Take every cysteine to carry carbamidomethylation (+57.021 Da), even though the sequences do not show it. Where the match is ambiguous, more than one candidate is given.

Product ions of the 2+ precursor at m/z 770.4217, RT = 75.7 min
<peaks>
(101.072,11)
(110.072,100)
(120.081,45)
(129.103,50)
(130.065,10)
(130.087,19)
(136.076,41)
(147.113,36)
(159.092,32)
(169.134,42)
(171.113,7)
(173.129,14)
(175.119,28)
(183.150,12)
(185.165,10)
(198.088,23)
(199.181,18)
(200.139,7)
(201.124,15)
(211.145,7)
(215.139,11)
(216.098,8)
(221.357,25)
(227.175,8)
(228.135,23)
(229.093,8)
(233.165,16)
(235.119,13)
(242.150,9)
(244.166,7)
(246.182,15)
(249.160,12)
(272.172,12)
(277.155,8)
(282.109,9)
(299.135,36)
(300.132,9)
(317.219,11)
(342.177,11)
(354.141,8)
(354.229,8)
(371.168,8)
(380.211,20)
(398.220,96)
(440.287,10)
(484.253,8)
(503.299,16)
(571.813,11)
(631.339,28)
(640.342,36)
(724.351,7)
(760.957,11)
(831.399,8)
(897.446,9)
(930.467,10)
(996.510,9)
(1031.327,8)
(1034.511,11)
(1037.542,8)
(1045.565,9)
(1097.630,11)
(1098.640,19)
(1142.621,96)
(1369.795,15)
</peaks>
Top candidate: LFHPLDQSVWAVK (secure, 99%)
Modifications: none | Cleavages seen: 7 of 12 | Organism: Homo sapiens | Precursor neutral mass: 1538.829 Da | Residues the ladder does not order: L1-F2, L5-V9
Identified fragments: 147.113: y1 +K; 246.182: y2 +V; 317.219: y3 +A; 503.299: y4 +W; 1045.565: y9; 1142.621: y10 +P; 571.813: y10^2; 640.342: y11^2 +H; 398.220: b3 +LFH; 1037.542: b9; 129.103: y1-H2O; 130.087: y1-NH3; 631.339: y11-H2O^2; 380.211: b3-H2O; 233.165: a2; 171.113: int(AV); 183.150: int(PL-CO); 198.088: int(QS-H2O); 211.145: int(PL); 216.098: int(QS); 235.119: int(HP); 101.072: imm. Q; 110.072: imm. H; 120.081: imm. F; 159.092: imm. W

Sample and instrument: The sample was prepared from Homo sapiens. Digestion of the proteins employed trypsin. The technique used to fragment the peptides was HCD.